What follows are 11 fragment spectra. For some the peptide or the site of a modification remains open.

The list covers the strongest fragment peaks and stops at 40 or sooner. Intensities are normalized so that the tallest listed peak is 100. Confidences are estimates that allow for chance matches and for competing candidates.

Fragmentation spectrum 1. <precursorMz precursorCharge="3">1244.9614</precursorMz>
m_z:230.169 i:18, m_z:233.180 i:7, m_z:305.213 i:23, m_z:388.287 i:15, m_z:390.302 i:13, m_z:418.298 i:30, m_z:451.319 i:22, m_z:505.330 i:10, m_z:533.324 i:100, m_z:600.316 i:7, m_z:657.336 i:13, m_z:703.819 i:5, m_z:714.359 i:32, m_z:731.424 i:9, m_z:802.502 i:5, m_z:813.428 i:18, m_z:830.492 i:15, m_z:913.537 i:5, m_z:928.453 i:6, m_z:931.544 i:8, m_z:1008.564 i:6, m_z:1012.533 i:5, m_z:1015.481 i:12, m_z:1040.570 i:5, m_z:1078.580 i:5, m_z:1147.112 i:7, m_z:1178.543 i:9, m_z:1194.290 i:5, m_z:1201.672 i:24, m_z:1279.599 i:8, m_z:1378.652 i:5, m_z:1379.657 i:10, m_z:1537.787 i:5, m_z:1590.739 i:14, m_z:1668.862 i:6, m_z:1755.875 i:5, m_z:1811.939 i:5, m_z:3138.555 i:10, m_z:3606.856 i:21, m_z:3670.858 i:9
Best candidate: [+304.2071]-IDPTVTM[+15.9949]M[+15.9949]QVEEK[+304.2071]PDVTYSDVGGC[+45.9877]K[+304.2071]
Match confidence: 90%
Assignments: whole tag at 305.213, a1 at 390.302, b1 at 418.298, y1 at 451.319, a2 at 505.330, b2 at 533.324, y2 at 600.316, y3 at 657.336, y4 at 714.359, b4 at 731.424, a5 at 802.502, y5 at 813.428, b5 at 830.492, b6-H2O at 913.537, y6 at 928.453, b6 at 931.544, y7 at 1015.481, b7 at 1078.580, y8 at 1178.543, y9 at 1279.599, y10 at 1378.652, y12 at 1590.739

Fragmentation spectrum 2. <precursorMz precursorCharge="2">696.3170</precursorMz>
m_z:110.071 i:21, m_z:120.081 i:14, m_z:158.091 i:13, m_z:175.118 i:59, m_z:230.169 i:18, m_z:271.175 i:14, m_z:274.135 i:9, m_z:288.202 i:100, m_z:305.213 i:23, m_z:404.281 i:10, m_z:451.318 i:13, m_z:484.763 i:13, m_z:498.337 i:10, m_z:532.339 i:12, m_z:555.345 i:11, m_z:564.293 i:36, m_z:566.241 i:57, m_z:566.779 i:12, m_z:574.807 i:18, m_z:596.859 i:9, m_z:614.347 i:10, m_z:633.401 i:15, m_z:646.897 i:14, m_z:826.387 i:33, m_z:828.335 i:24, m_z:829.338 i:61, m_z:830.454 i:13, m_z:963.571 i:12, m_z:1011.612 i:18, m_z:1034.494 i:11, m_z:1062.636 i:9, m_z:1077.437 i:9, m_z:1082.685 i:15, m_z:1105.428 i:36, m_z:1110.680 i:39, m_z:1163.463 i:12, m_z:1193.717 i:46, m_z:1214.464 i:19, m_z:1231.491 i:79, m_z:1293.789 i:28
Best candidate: [+304.2071]-GSDFDC[+45.9877]ELR
Match confidence: 90%
Assignments: immonium F at 120.081, y1-NH3 at 158.091, y1 at 175.118, y2-NH3 at 271.175, y2 at 288.202, whole tag at 305.213, b3 at 564.293, y4 at 566.241, b5 at 826.387, y6 at 828.335

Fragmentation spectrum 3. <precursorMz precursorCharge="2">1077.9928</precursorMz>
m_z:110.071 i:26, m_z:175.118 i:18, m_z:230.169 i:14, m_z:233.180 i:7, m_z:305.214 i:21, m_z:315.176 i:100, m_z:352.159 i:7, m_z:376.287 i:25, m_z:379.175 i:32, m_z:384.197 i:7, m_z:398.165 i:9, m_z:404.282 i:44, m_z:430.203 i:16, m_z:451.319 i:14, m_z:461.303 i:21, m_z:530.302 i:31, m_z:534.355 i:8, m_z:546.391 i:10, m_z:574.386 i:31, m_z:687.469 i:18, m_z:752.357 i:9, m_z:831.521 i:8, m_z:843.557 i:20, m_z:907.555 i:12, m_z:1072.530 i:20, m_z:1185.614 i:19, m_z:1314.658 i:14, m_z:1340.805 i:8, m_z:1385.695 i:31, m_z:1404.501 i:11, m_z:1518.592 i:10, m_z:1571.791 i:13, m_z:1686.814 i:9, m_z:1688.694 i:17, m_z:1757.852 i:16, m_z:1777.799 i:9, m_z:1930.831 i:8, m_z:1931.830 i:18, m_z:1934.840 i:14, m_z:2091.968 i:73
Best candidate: [+304.2071]-VGLIGSC[+45.9877]TNSSYEDM[+15.9949]GR
Match confidence: 90%
Assignments: y1 at 175.118, whole tag at 305.214, y3-CH4SO at 315.176, a1 at 376.287, y3 at 379.175, b1 at 404.282, y4-CH4SO at 430.203, b2 at 461.303, a3 at 546.391, b3 at 574.386, b4 at 687.469, b6 at 831.521

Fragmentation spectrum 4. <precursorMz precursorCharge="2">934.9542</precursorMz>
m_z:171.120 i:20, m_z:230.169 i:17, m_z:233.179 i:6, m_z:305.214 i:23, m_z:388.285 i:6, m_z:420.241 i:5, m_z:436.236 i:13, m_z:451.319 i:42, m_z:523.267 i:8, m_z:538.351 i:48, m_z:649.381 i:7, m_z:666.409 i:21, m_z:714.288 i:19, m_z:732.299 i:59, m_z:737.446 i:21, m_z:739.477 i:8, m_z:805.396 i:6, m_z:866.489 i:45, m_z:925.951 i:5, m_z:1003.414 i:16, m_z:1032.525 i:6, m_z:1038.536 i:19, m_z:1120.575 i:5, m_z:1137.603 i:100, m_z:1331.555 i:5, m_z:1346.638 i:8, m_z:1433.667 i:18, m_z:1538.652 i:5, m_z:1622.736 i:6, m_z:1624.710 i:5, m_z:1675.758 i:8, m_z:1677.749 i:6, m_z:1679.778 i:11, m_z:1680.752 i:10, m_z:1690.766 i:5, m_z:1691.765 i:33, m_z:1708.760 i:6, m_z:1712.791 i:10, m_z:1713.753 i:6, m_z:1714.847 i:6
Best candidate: [+304.2071]-DC[+45.9877]YVGDEAQSK[+304.2071]
Match confidence: 90%
Assignments: whole tag at 305.214, b1 at 420.241, y1 at 451.319, y2 at 538.351, y3-NH3 at 649.381, y3 at 666.409, b3-H2O at 714.288, b3 at 732.299, y4 at 737.446, y5 at 866.489, parent-H2O++ at 925.951, b6 at 1003.414, y7 at 1038.536, y8-NH3 at 1120.575, y8 at 1137.603, b9 at 1331.555

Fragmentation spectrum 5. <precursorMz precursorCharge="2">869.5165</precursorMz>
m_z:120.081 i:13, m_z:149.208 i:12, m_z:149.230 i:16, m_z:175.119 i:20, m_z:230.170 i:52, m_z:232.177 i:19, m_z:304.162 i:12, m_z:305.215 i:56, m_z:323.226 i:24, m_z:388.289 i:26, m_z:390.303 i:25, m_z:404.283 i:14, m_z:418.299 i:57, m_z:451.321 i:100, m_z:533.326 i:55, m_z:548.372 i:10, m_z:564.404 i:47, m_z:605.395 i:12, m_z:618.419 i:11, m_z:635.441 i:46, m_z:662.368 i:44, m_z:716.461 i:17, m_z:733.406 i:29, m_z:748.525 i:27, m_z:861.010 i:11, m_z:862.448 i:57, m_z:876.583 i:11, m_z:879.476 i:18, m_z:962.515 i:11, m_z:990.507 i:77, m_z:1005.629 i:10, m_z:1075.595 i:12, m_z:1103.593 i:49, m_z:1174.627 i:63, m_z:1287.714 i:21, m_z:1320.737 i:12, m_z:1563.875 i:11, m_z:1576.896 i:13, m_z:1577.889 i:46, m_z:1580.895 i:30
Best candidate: [TMTpro]-LDEAEQLALK[TMTpro]
Match confidence: 50%
Next best: [TMTpro]-LDEAEQIALK[TMTpro] 50%
Assignments for the first candidate: whole tag at 305.215, a1 at 390.303, b1 at 418.299, y1 at 451.321, b2 at 533.326, y2 at 564.404, y3-NH3 at 618.419, y3 at 635.441, b3 at 662.368, b4 at 733.406, y4 at 748.525, parent-NH3++ at 861.010, b5 at 862.448, y5 at 876.583, a6 at 962.515, b6 at 990.507, y6 at 1005.629, a7 at 1075.595, b7 at 1103.593, b8 at 1174.627, b9 at 1287.714, y9 at 1320.737

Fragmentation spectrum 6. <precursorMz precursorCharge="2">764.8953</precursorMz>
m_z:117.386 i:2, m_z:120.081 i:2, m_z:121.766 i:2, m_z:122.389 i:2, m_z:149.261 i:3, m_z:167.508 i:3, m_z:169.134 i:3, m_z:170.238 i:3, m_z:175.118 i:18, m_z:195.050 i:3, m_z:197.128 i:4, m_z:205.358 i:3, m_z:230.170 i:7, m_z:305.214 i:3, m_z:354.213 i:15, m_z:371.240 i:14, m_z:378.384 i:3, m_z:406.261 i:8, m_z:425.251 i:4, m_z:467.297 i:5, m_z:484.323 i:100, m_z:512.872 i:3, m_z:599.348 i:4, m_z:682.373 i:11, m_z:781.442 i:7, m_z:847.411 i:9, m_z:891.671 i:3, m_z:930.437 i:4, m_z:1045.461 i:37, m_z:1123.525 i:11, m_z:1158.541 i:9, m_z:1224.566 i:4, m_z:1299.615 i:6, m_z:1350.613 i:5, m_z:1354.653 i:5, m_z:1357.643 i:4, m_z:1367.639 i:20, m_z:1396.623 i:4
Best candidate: [+304.2071]-TFEVC[+45.9877]DLPVR
Match confidence: 90%
Assignments: immonium F at 120.081, internal PV-CO at 169.134, y1 at 175.118, internal PV at 197.128, whole tag at 305.214, y3-NH3 at 354.213, y3 at 371.240, b1 at 406.261, y4-NH3 at 467.297, y4 at 484.323, y5 at 599.348, b3 at 682.373, b4 at 781.442, y7 at 847.411, b5 at 930.437, b6 at 1045.461, y9 at 1123.525, b7 at 1158.541, b9 at 1354.653

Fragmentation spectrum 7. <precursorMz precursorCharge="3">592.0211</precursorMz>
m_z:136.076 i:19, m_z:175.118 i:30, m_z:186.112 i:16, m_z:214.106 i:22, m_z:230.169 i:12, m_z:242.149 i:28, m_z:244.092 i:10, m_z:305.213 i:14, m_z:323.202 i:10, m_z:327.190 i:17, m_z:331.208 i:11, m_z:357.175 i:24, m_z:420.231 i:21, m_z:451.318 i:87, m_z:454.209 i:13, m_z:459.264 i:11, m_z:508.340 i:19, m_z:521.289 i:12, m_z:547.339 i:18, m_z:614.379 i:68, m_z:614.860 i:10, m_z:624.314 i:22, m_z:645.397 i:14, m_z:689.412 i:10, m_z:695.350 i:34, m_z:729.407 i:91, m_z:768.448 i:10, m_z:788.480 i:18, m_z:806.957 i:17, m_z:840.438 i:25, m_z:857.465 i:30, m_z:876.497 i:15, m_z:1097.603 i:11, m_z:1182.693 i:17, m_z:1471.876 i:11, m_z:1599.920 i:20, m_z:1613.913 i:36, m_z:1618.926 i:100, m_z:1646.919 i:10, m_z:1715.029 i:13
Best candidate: [TMTpro]-IEISELNRVIQR
Match confidence: 90%
Assignments: y1 at 175.118, whole tag at 305.213, b2 at 547.339, y6-NH3 at 768.448, b5 at 876.497, y9-NH3 at 1097.603, b10 at 1471.876, b11 at 1599.920

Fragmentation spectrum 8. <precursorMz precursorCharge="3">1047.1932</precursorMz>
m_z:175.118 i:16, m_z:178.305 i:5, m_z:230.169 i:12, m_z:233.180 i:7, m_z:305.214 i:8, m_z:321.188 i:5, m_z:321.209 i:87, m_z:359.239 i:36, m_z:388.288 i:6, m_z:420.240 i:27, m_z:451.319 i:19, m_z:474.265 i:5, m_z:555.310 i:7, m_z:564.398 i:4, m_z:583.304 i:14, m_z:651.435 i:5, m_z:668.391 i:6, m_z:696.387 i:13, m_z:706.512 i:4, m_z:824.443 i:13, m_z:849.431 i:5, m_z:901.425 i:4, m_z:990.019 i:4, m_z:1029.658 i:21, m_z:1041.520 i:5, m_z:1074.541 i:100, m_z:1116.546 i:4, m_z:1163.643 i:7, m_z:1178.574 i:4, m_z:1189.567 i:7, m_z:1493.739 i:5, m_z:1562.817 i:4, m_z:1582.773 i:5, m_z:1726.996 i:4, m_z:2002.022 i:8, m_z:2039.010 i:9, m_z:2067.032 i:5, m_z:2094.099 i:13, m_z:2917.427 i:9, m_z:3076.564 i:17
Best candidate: [+304.2071]-DYIQSTM[+15.9949]ETEK[+304.2071]DPQC[+45.9877]LLDLAR
Match confidence: 90%
Assignments: y1 at 175.118, whole tag at 305.214, y3 at 359.239, b1 at 420.240, y4 at 474.265, a2 at 555.310, b2 at 583.304, a3 at 668.391, b3 at 696.387, b4 at 824.443, y7 at 849.431, parent-NH3+++ at 1041.520, y9 at 1074.541, y10 at 1189.567, b12-CH4SO at 2002.022

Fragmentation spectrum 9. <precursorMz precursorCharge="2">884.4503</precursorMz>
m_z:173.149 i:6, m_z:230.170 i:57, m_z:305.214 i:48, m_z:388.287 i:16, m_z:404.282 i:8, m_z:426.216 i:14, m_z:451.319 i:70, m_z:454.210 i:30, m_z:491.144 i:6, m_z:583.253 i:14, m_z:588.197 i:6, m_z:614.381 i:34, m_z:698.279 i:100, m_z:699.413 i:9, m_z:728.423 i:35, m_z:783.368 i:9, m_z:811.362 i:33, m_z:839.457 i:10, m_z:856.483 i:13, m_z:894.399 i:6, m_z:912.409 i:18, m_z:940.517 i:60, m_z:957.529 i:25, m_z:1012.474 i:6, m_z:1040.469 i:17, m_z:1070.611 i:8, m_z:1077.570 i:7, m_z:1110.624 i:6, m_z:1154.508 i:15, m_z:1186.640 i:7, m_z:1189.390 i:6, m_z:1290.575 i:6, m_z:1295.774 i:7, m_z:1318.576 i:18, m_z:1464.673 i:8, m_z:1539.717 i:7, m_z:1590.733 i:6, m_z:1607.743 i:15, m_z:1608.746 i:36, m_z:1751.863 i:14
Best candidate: [+304.2071]-C[+45.9877]EDITQNYK[+304.2071]
Match confidence: 90%
Assignments: whole tag at 305.214, a1 at 426.216, y1 at 451.319, b1 at 454.210, b2 at 583.253, y2 at 614.381, b3 at 698.279, y3 at 728.423, a4 at 783.368, b4 at 811.362, y4-NH3 at 839.457, y4 at 856.483, b5-H2O at 894.399, b5 at 912.409, y5 at 957.529, a6 at 1012.474, b6 at 1040.469, y6 at 1070.611, b7 at 1154.508

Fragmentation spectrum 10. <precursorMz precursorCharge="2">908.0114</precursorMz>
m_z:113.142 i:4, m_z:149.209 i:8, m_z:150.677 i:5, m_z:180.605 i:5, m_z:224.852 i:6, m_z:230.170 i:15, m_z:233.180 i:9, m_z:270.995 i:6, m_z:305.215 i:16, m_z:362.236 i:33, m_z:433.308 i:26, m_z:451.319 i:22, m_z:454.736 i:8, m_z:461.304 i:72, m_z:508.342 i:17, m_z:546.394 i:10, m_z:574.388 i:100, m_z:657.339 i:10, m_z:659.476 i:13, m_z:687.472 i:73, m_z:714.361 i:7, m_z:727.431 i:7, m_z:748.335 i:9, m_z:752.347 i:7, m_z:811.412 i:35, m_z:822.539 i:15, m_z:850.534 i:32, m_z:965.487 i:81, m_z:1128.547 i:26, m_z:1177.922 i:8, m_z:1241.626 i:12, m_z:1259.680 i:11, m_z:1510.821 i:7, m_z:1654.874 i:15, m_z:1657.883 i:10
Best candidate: [+304.2071]-GVLLYGPPGC[+45.9877]GK[+304.2071]
Match confidence: 90%
Assignments: whole tag at 305.215, b1 at 362.236, a2 at 433.308, y1 at 451.319, y6++ at 454.736, b2 at 461.304, y2 at 508.342, a3 at 546.394, b3 at 574.388, y3 at 657.339, a4 at 659.476, b4 at 687.472, y4 at 714.361, y5 at 811.412, a5 at 822.539, b5 at 850.534, y7 at 965.487, y8 at 1128.547, y9 at 1241.626

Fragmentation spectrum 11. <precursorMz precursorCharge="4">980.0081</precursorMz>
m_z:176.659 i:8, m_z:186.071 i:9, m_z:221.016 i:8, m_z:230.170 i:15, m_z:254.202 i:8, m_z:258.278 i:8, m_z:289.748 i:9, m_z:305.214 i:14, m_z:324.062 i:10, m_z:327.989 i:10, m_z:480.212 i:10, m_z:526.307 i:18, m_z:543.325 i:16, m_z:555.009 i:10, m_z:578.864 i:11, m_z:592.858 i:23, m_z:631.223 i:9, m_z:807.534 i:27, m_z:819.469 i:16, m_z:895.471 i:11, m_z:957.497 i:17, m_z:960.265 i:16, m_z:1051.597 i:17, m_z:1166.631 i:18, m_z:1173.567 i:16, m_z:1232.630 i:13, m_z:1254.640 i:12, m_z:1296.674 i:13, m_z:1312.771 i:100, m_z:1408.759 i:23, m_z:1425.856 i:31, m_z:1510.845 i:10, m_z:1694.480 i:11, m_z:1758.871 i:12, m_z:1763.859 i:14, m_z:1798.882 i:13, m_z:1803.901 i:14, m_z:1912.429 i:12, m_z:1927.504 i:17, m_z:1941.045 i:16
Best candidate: [TMTpro]-K[TMTpro]SSSSVQLM[Oxidation]ESSESTNTTIEDEDTK[TMTpro]VR
Match confidence: 90%
Assignments: whole tag at 305.214, y6++ at 526.307, b5++ at 543.325, b6++ at 592.858, y4 at 807.534, y6 at 1051.597, y7 at 1166.631, b7 at 1312.771, y9 at 1408.759, b8 at 1425.856, b13-CH4SO at 1941.045

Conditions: Sampled organism(s): Mus musculus. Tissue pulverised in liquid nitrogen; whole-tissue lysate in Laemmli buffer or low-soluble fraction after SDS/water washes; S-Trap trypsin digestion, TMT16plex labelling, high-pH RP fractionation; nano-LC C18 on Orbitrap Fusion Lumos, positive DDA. Proteins were subjected to digestion with trypsin. MS instrument: Orbitrap Fusion Lumos.